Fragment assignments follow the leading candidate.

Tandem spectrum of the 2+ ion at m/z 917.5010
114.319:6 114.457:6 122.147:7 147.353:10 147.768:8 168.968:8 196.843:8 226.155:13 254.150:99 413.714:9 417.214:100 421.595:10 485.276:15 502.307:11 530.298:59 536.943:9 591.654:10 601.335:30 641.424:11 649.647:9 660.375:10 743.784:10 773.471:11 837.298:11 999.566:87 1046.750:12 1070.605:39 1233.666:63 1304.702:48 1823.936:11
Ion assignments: 773.471: y7, 999.566: y9, 1070.605: y10, 1233.666: y11, 1304.702: y12, 254.150: b2, 417.214: b3, 530.298: b4, 601.335: b5, 226.155: a2
Matches:
- (+26)-INYLAYAPEIAAVMLR: high, 90%
PTMs: an acetaldehyde adduct on the N-terminus; Monoisotopic mass: 1832.9859 Da; Intensity explained: 74%; Backbone bonds with an ion: 7 of 15; Observed mass: 1832.987 Da; Residues whose order the peaks leave open: I1-N2, P8-E9, I10-R16

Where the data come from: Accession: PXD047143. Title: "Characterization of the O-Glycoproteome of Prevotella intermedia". The sample was taken from Prevotella intermedia ATCC 25611 = DSM 20706. Sample conditions: strain: ATCC 25611. For digestion, trypsin was used. Spectrometer: Orbitrap Fusion Lumos.